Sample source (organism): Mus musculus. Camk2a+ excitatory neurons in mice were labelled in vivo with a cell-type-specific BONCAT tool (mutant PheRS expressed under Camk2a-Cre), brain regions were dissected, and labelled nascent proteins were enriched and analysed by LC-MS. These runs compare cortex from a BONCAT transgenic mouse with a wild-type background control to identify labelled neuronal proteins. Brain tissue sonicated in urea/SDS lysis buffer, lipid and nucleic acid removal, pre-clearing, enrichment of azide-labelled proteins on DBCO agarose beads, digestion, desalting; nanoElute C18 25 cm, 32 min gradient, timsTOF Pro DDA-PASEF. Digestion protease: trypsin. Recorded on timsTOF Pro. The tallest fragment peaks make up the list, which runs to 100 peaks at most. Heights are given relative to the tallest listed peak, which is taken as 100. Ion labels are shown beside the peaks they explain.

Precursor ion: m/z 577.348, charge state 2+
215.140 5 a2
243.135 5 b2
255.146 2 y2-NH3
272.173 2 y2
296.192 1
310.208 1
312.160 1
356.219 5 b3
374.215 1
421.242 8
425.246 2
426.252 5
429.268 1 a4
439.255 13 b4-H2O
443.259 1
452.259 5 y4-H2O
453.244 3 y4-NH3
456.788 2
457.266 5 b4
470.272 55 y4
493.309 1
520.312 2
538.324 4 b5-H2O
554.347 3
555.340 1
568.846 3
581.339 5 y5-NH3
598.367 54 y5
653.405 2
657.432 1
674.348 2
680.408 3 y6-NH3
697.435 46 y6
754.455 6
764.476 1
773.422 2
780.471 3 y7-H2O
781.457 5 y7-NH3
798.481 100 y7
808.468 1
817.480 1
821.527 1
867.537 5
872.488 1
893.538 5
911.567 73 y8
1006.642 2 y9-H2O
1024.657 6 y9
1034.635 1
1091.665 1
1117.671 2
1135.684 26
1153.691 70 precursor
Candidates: {"EIITVKPTPR": 0.99}
Mods: none
Elemental formula: C52H92N14O15
Matched intensity: 84%
Bonds covered: 7 of 9
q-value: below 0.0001
Protein: Microtubule-associated protein 9 (Map9, Q3TRR0)
Protein positions: 142-151
Protein's organism: Mus musculus
Order not fixed by the main ion series: P7-T8, P9-R10